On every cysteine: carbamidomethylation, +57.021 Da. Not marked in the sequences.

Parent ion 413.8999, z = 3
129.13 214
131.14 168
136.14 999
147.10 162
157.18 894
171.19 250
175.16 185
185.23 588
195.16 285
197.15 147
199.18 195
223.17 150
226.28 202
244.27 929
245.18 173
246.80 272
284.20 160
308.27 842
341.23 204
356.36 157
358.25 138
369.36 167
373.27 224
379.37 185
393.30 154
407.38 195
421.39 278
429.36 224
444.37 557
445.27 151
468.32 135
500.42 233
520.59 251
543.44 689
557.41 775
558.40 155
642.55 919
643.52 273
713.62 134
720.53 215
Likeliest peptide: IGHIVYGAANPK (confidence 0.99)
PTMs: none
Elemental formula: C57H90N16O15
Monoisotopic mass: 1238.6772 Da
Mass error: +0.6 ppm
Intensity explained: 41%
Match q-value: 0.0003
From protein: tRNA(Ile)-lysidine synthase (tilS, Q9RV23)
Order taken from the database: I1-G2
Peak assignments:
| m/z | ion |
|---|---|
| 136.14 | immonium Y |
| 147.10 | y1 |
| 171.19 | b2 |
| 226.28 | y2-H2O |
| 244.27 | y2 |
| 308.27 | b3 |
| 358.25 | y3 |
| 421.39 | b4 |
| 429.36 | y4 |
| 500.42 | y5 |
| 557.41 | y6 |
| 558.40 | y6 M+1 |
| 720.53 | y7 |

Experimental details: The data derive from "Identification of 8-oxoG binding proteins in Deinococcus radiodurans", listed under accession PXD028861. Taxon: Deinococcus radiodurans R1 = ATCC 13939 = DSM 20539. The sample: strain: R1 (ATCC 13939); material: whole-cell lysate; genotype: wild type; treatment: 8-oxoG-modified RNA bait; medium: TGY; time: harvested at OD600 0.8; extract: RNA affinity pull-down eluate. Peptides were produced with trypsin as the protease. Fragmentation by HCD. MS2 resolution: low (0.5 m/z tolerance).